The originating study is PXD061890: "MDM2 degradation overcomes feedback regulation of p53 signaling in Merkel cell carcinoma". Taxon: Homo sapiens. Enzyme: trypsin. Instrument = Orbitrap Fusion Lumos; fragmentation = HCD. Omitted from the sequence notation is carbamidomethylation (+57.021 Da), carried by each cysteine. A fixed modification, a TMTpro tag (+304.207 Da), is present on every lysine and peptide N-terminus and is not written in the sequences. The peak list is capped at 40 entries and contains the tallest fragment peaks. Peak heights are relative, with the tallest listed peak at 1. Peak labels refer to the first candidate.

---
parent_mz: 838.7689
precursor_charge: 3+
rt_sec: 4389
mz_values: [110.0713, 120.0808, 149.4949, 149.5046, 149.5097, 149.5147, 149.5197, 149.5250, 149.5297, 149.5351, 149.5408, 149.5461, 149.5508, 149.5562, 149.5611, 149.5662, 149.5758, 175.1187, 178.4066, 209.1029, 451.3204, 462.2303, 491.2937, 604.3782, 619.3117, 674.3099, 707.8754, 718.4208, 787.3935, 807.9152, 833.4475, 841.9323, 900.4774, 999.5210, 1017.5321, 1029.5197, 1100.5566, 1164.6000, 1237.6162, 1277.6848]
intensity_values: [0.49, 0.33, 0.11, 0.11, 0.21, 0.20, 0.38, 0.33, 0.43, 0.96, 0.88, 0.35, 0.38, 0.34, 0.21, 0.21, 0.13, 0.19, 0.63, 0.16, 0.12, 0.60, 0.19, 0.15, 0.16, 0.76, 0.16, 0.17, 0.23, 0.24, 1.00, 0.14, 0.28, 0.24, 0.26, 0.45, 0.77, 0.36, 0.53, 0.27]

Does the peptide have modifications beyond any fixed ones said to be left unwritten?
No modification to report.

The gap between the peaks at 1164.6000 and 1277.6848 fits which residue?
The spacing of 113.0848 matches leucine or isoleucine (L/I), whose residue mass is 113.0841.

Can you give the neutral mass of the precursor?
2513.285 Da, where the mass equals 3 times (m/z − 1.00728).

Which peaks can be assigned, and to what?
110.0713 = imm(H), 120.0808 = imm(F), 175.1187 = y1, 209.1029 = HA internal, 462.2303 = y4, 491.2937 = b1, 604.3782 = b2, 619.3117 = y11^2+, 674.3099 = y6, 707.8754 = b9^2+, 718.4208 = b3, 787.3935 = y7, 807.9152 = b11^2+, 833.4475 = b4, 900.4774 = y8, 999.5210 = b6-18, 1017.5321 = b6, 1029.5197 = y9, 1100.5566 = y10, 1164.6000 = b7, 1237.6162 = y11, 1277.6848 = b8

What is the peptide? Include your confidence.
WLNDPSFIHAELIPDSAER (near certain, 99%)

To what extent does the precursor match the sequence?
By calculation the m/z is 838.7698, which means an error of -1.1 ppm.

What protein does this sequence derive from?
Semaphorin-3F (SEMA3F, Q13275), residues 252 to 270.